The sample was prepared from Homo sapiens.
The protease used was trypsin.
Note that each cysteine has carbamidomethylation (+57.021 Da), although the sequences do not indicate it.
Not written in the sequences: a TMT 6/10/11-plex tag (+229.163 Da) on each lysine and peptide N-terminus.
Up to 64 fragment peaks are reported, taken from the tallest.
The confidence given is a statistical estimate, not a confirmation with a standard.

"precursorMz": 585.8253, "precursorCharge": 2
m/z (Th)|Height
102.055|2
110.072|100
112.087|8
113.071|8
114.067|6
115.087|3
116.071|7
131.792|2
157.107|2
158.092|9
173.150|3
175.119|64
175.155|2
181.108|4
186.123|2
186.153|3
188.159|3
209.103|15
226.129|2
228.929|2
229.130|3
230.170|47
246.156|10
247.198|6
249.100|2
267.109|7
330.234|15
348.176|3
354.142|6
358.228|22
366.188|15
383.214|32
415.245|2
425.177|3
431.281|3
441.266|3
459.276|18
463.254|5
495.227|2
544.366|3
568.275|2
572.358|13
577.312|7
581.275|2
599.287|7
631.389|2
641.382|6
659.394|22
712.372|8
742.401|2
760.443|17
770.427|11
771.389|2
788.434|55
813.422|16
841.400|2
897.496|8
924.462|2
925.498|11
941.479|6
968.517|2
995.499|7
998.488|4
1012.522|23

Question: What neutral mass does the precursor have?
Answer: 1169.636 Da, obtained as 2 × (m/z − 1.00728).

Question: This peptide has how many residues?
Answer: Its length is 8 residues.

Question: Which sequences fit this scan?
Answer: QTLSEHAR
Confidence: 0.99
Alternative assignments: none close

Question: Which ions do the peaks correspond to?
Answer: 175.119 -> y1 | 246.156 -> y2 | 383.214 -> y3 | 599.287 -> y5 | 712.372 -> y6 | 813.422 -> y7 | 358.228 -> b1 | 459.276 -> b2 | 572.358 -> b3 | 659.394 -> b4 | 788.434 -> b5 | 925.498 -> b6 | 463.254 -> b6^2 | 157.107 -> y1-H2O | 158.092 -> y1-NH3 | 229.130 -> y2-NH3 | 366.188 -> y3-NH3 | 495.227 -> y4-NH3 | 581.275 -> y5-H2O | 348.176 -> y6-NH3^2 | 441.266 -> b2-H2O | 641.382 -> b4-H2O | 770.427 -> b5-H2O | 330.234 -> a1 | 431.281 -> a2 | 544.366 -> a3 | 760.443 -> a5 | 897.496 -> a6 | 577.312 -> prec-NH3^2 | 181.108 -> int(HA-CO) | 209.103 -> int(HA) | 249.100 -> int(EH-H2O) | 267.109 -> int(EH) | 354.142 -> int(SEH) | 425.177 -> int(SEHA) | 102.055 -> E immonium | 110.072 -> H immonium | 112.087 -> R-NH3 immonium | 230.170 -> tag ion

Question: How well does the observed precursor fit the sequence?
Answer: Theoretical m/z = 585.8251, thus error = +0.4 ppm.

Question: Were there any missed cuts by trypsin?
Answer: Missed sites: 0.

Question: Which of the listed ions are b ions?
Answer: b1, b2, b3, b4, b5 and b6.

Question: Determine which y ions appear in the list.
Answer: y1, y2, y3, y5, y6 and y7.